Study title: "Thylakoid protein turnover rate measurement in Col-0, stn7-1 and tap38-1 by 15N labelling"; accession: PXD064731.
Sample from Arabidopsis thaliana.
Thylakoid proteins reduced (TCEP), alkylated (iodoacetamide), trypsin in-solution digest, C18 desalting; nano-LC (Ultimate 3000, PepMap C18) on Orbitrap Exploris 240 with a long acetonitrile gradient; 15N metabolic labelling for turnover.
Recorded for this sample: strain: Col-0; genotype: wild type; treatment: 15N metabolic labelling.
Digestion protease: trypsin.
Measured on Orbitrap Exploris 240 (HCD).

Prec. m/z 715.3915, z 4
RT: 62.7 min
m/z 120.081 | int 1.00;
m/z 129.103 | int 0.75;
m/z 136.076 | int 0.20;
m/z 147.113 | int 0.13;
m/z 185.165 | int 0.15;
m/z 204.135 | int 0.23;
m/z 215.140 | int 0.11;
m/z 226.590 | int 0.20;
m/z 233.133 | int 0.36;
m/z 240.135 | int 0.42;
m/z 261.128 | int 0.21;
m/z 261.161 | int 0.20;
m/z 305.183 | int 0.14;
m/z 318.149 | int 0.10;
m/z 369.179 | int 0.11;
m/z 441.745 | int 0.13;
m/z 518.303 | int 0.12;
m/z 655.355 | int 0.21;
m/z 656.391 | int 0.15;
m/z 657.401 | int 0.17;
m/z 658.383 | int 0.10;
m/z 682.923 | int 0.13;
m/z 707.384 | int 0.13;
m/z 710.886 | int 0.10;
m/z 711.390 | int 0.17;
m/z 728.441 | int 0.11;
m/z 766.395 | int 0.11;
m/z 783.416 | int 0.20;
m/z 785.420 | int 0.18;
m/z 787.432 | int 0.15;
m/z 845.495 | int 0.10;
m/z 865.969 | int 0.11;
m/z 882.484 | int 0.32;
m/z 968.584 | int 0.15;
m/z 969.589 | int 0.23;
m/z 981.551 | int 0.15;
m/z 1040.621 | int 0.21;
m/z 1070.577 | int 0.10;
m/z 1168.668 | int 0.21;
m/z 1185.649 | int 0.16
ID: EKELANGRLAM(ox)LAFLGFVVQHNVTGK
Assignment confidence: 90%
PTMs: oxidation on M11
Molecular formula: C128H208N36O36S
Calculated mass: 2857.5273 Da
Share of listed intensity explained: 63%
Measured neutral mass: 2857.537 Da
Interpreted peaks:
120.081,immonium F
129.103,y1-H2O
240.135,b2-H2O
233.133,internal-M(ox)L-CO
882.484,y8
204.135,y2
261.128,internal-M(ox)L
655.355,y6
261.161,internal-FL
783.416,y7
1185.649,y11
981.551,y9
305.183,y3
147.113,y1
707.384,b13++
441.745,y8++
369.179,b3-H2O
766.395,y7-NH3
865.969,b16++
710.886,parent-H2O++++